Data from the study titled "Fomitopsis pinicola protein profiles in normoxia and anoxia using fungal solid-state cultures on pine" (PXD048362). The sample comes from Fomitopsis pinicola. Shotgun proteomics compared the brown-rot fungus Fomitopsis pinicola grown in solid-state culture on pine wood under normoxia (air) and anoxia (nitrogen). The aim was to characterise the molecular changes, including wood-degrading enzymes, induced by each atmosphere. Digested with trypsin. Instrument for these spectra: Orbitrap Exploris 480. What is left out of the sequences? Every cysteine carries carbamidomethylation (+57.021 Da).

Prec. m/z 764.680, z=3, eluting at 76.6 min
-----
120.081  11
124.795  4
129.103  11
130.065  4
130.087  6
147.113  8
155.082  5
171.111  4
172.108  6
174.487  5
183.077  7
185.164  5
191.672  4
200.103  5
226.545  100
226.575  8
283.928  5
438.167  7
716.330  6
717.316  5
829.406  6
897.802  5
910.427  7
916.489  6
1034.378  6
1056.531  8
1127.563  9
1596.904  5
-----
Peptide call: QADGTFSDDDLANLLHDSTEK, probable
Modifications: none
Calculated mass: 2291.0190 Da
Explained intensity: 33%
Bonds covered: 6 of 20
Source protein: Heme peroxidase (FOMPIDRAFT_95975, S8FFI6)
Protein positions: 459-479
Assigned peaks:
- y1, 147.113
- y7, 829.406
- y9, 1056.531
- y10, 1127.563
- y16(2+), 910.427
- b2, 200.103
- y1-18, 129.103
- y1-17, 130.087
- b2-17, 183.077
- b10-18, 1034.378
- a2, 172.108
- imm. F, 120.081